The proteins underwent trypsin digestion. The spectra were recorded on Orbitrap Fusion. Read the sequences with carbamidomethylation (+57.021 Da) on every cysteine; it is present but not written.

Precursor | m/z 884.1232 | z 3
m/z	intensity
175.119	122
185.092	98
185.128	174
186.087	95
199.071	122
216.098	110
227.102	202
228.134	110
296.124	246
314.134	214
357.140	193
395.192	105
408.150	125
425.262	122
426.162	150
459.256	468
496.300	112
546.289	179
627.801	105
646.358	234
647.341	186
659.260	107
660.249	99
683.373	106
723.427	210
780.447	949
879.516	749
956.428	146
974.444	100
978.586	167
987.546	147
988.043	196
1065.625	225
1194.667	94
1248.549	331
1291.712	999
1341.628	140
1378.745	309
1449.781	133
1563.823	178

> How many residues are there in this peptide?
A total of 27 residues.

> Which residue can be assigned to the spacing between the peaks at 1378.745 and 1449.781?
The separation is 71.036, consistent with alanine (A) at residue mass 71.037.

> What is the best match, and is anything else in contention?
QSGTSESPSILNASPESVVGGGLAHLR (confidence 0.99)

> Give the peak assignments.
y13 (1291.712), y8 (780.447), y9 (879.516), y14 (1378.745), int ESP-H2O (296.124), y13^2+ (646.358), y11 (1065.625), int ESP (314.134), y7 (723.427), int PE (227.102), y20^2+ isotope (988.043), b4-NH3 (357.140), y16 (1563.823), int LA (185.128), y10 (978.586), y20^2+ (987.546), b10-H2O (956.428), b14-H2O (1341.628), y15 (1449.781), y3 (425.262), b2-NH3 (199.071), y1 (175.119), y4 (496.300), int LN (228.134), b2 (216.098), b7-H2O (659.260), b10 (974.444), b7-NH3 (660.249), int SP (185.092), int NA (186.087), y12 (1194.667)

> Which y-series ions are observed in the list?
y1, y3, y4, y7, y8, y9, y10, y11, y12, y13, y14, y15, y16 and y20.

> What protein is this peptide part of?
Dihydroxy-acid dehydratase, putative (SPO2410, Q5LQS8, Ruegeria pomeroyi), residues 491 to 517.

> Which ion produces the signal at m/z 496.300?
Identity of m/z 496.300: y4 - the last 4 residues (AHLR), charge 1+.